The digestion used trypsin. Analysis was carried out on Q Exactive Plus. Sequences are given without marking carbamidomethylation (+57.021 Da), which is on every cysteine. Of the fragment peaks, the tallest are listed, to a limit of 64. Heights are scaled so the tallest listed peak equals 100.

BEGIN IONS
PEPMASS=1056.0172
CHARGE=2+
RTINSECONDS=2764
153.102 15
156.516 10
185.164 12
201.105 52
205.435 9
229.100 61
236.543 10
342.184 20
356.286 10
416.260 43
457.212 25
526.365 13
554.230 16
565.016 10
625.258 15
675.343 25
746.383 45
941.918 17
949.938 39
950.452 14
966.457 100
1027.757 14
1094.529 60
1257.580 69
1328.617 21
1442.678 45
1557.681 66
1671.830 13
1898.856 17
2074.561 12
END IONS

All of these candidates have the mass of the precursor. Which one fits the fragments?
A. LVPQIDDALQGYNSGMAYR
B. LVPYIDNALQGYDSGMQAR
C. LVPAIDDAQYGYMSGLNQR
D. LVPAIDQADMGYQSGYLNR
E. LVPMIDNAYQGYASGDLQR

E (LVPMIDNAYQGYASGDLQR). How many b and y ions match? 2 for A, 2 for B, 2 for C, 2 for D and 11 for E.

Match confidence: 99%
Fragment annotation: y9 at 966.457; y11 at 1257.580; y14 at 1557.681; int. PM at 229.100; y10 at 1094.529; int. PM-28 at 201.105; y13 at 1442.678; y7 at 746.383; y3 at 416.260; y17^2 at 949.938; int. PMID at 457.212; y6 at 675.343; y12 at 1328.617; int. PMI at 342.184; y17 at 1898.856; a2 at 185.164